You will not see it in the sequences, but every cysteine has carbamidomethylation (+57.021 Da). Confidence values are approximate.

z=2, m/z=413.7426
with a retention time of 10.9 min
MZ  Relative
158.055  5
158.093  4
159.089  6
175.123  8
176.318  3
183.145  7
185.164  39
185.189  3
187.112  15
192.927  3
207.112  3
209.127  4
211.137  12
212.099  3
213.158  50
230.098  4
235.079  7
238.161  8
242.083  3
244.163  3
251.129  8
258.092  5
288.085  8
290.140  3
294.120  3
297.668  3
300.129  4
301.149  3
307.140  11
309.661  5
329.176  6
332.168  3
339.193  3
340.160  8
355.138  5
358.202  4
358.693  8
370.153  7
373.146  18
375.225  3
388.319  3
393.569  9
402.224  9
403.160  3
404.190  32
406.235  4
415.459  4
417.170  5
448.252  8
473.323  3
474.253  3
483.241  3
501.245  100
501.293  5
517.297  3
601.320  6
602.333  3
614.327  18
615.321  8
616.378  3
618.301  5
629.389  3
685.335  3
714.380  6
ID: IVLPPCK, likely
Precursor neutral mass: 825.471 Da
Fragment annotation: 307.140 [y2], 404.190 [y3], 501.245 [y4], 251.129 [y4++], 614.327 [y5], 213.158 [b2], 185.164 [a2], 355.138 [PPC internal]

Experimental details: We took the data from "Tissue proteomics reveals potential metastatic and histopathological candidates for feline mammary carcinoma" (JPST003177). Tissue protein extraction and digestion, shotgun LC-MS/MS proteomics. The protease here was trypsin.